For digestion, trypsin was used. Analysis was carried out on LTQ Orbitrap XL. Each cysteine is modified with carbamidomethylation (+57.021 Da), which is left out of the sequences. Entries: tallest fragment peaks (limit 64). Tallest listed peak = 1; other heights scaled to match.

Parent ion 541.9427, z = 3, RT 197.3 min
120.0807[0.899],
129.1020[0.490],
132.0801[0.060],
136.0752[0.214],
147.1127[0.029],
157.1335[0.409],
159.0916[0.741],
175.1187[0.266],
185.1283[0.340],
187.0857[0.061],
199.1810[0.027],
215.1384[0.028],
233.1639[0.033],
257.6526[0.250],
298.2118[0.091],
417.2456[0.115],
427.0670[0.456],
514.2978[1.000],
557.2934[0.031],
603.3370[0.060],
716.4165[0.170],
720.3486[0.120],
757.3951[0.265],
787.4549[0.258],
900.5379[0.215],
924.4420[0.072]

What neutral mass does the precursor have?
1622.806 Da; that is (m/z − 1.00728) times 3.

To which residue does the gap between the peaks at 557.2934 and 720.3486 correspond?
Subtraction gives 163.0552, which matches the residue mass of tyrosine (Y) (163.0633).

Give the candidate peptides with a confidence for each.
  KELADYFGWPLER, probability 99%

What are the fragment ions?
imm(F) at 120.0807 | imm(Y) at 136.0752 | int(LA-CO) at 157.1335 | imm(W) at 159.0916 | y1 at 175.1187 | int(LA) at 185.1283 | y4 2+ at 257.6526 | y3 at 417.2456 | y4 at 514.2978 | b5 at 557.2934 | b6 at 720.3486 | y6 at 757.3951 | b8 at 924.4420